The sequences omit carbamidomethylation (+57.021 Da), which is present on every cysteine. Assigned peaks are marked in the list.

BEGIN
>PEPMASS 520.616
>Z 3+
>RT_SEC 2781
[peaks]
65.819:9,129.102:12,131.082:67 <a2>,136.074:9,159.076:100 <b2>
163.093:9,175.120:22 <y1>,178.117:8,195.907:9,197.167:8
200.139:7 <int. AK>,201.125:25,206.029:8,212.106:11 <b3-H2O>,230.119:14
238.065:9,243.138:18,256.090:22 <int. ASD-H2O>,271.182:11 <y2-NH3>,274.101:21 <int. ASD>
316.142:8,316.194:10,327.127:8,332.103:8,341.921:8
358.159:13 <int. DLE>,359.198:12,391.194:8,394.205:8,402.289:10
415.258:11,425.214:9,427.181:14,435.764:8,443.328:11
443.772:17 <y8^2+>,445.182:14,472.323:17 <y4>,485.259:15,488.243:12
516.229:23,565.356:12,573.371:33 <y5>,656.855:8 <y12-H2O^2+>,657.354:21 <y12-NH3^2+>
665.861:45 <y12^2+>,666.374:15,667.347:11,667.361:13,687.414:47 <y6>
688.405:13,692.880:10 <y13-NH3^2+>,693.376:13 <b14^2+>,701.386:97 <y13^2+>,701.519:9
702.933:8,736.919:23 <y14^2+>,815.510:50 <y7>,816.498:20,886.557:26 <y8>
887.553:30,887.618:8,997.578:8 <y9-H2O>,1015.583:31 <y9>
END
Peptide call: SAASDLEAKNTALIR, probability 0.99
Modifications: none | Intensity explained: 60% | Cleavages seen: 10 of 14 | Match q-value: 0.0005 | Protein match: Uncharacterized protein (CHLRE_06g259100v5, A0A2K3DMK6) | Residues: 625-639 | Protein's organism: Chlamydomonas reinhardtii | Neutral mass: 1558.826 Da | Residues the ladder does not order: S4-L6, A12-I14

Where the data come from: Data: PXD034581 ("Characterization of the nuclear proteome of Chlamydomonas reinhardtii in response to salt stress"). The biological source of the sample is Chlamydomonas reinhardtii. Digested with trypsin. Acquisition instrument: maXis.